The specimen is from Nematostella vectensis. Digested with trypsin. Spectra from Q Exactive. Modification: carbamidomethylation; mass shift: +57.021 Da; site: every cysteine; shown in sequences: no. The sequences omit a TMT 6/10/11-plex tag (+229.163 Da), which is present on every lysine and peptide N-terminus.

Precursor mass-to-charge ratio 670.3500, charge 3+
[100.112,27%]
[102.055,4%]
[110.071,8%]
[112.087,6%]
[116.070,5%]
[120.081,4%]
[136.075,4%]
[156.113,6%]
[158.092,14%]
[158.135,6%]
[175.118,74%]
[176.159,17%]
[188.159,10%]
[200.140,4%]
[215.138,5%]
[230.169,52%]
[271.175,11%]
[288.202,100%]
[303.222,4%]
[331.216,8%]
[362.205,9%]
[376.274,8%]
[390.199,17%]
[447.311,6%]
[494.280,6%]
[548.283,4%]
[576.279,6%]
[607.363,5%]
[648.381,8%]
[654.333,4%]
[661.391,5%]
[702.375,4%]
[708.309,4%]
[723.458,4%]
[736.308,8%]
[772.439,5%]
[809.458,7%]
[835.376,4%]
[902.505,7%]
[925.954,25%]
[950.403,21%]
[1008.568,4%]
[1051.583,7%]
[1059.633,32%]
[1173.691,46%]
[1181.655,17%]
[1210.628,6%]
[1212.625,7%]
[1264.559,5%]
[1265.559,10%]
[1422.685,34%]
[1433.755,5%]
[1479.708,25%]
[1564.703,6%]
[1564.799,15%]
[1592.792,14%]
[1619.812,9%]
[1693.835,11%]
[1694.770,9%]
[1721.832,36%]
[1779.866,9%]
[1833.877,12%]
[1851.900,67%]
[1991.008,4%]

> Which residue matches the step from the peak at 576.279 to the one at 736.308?
Observed difference: 160.029. Matching residue: cysteine (C) with carbamidomethylation. Residue mass: 160.031.

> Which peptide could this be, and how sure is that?
CWCVDKDGIEIR
How sure: firm

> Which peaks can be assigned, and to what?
{"y1": 175.118, "y2": 288.202, "y6": 702.375, "y7": 1059.633, "y10": 1433.755, "b1": 390.199, "b2": 576.279, "b3": 736.308, "b4": 835.376, "b5": 950.403, "b6^2": 654.333, "b7": 1422.685, "b8": 1479.708, "b9": 1592.792, "b10": 1721.832, "y1-NH3": 158.092, "y2-NH3": 271.175, "a1": 362.205, "a2": 548.283, "a3": 708.309, "a9": 1564.799, "a10": 1693.835, "immonium E": 102.055, "immonium R-NH3": 112.087, "whole tag": 230.169}

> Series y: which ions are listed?
y1, y2, y6, y7 and y10.

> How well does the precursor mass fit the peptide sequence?
theoretical_mz=670.3498; error=+0.3 ppm.

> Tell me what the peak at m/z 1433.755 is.
Assignment for m/z 1433.755: y10, i.e. the last 10 residues (CVDKDGIEIR), charge 1+.